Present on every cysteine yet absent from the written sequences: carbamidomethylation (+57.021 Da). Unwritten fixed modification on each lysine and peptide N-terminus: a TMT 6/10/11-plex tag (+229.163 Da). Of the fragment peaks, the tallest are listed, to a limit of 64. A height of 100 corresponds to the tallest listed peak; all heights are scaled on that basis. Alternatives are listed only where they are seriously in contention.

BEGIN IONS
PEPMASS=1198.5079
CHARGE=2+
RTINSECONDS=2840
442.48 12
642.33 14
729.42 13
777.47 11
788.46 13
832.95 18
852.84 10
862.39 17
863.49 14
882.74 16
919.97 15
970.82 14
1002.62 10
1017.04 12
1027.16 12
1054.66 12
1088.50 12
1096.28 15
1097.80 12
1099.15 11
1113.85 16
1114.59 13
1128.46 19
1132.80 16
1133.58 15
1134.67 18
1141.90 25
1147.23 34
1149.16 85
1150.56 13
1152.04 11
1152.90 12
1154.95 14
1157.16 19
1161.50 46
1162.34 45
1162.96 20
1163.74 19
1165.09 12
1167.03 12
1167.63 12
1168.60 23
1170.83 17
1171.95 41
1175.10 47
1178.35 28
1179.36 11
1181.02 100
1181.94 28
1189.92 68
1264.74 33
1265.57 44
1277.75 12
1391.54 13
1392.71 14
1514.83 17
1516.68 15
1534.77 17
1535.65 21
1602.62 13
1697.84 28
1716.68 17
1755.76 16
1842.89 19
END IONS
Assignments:
mz,ion
642.33,y9
777.47,b7-H2O
862.39,y11
882.74,b8
1114.59,b10-H2O
1132.80,b10
1189.92,p-H2O 2+
1264.74,y17
1514.83,y19
1534.77,b16
1697.84,b17
Peptide: GSYGSGGSSYGSGGGSYGSGGGGGGHG
Certainty: 0.60
Precursor neutral mass: 2395.001 Da

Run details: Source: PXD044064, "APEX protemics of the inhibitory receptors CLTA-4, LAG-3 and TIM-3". The biological material was derived from Mus musculus. Experimental condition: strain: CL4 TCR transgenic BALB/c; material: CD8+ cytotoxic T cells; medium: IL-2 medium; extract: streptavidin pull-down of APEX2 biotinylated proteins. Proteolytic enzyme: trypsin. MS instrument: Orbitrap Fusion | fragmentation: CID. Fragment tolerance: 0.5 m/z.